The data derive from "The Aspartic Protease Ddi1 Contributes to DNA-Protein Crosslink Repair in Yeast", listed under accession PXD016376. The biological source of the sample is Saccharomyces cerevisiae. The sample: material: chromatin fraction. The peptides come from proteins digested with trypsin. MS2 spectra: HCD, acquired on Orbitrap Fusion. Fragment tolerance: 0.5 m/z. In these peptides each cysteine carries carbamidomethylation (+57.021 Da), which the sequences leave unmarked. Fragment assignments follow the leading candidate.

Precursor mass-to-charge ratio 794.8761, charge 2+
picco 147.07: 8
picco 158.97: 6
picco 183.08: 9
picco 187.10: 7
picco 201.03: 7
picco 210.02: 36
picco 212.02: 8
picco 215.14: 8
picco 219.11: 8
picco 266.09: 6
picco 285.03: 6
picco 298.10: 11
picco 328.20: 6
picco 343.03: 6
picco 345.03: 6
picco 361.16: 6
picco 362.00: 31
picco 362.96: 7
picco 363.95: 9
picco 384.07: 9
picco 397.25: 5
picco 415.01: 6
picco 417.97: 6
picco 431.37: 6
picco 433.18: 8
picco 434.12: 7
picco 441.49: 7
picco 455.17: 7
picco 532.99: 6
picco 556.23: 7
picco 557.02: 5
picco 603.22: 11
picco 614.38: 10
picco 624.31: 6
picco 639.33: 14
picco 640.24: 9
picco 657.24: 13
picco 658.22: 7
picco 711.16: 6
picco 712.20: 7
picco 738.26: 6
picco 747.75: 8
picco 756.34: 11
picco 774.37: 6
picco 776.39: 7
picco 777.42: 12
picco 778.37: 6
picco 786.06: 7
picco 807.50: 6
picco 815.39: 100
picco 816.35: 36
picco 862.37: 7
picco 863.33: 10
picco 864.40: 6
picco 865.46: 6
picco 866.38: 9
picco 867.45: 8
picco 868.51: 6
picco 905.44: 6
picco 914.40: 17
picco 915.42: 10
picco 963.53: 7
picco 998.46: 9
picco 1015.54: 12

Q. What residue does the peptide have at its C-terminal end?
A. Lysine, i.e. K.

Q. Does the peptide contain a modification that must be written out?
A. None to report.

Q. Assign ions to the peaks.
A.
y1 +K: 147.07
y3 +TL: 361.16
y5 +NQ: 603.22
y7 +PD: 815.39
y8 +V: 914.40
y9 +T: 1015.54
b2 +EA: 201.03
b8: 774.37
y9-NH3: 998.46
b2-H2O: 183.08
b3-H2O: 298.10
b7-H2O: 657.24
b8-H2O: 756.34
y7 isotope: 816.35
y8 isotope: 915.42

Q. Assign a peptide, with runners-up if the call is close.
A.
* EADSGNTVPDNQTLK | almost certain, 99%

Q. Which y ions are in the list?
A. y1, y3, y5, y7, y8 and y9.

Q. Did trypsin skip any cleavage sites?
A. None were missed.

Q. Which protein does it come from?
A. Protein SOK2 (SOK2, P53438), residues 700 to 714.

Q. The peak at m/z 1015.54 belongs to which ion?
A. It is y9 at m/z 1015.54: the last 9 residues (TVPDNQTLK), charge 1+.